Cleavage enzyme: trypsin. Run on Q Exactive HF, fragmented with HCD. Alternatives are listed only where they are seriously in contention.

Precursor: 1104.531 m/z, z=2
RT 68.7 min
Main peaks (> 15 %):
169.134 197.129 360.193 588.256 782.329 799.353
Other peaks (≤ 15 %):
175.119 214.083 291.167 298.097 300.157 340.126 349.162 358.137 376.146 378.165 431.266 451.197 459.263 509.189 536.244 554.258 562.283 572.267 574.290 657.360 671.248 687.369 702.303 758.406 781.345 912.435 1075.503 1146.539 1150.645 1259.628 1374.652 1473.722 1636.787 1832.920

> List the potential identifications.
* GSSGSPVYVDLAYIPNHC(+57.02)SGK, probability 0.99

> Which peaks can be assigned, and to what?
y_7 at 799.353 | y_7-NH3 at 782.329 | internal-PV at 197.129 | y_5 at 588.256 | internal-PVY at 360.193 | internal-PV-CO at 169.134 | y_9 at 1075.503 | y_8 at 912.435 | y_4 at 451.197 | y_10 at 1146.539 | y_12 at 1374.652 | internal-PVYVD at 574.290 | y_13 at 1473.722 | y_14 at 1636.787 | y_11 at 1259.628 | b_7-H2O at 554.258 | internal-PNH at 349.162 | b_5-H2O at 358.137 | y_7-H2O at 781.345 | internal-PVYV at 459.263 | b_5 at 376.146 | b_3-H2O at 214.083 | y_6 at 702.303 | internal-YVD at 378.165 | b_7 at 572.267 | y_16 at 1832.920 | internal-HC(+57.02) at 298.097 | y_3 at 291.167 | internal-PVYVDL at 687.369 | internal-DLA at 300.157

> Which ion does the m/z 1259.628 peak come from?
The peak at m/z 1259.628 comes from y_11, that is, the last 11 residues (LAYIPNHCSGK), charge 1+.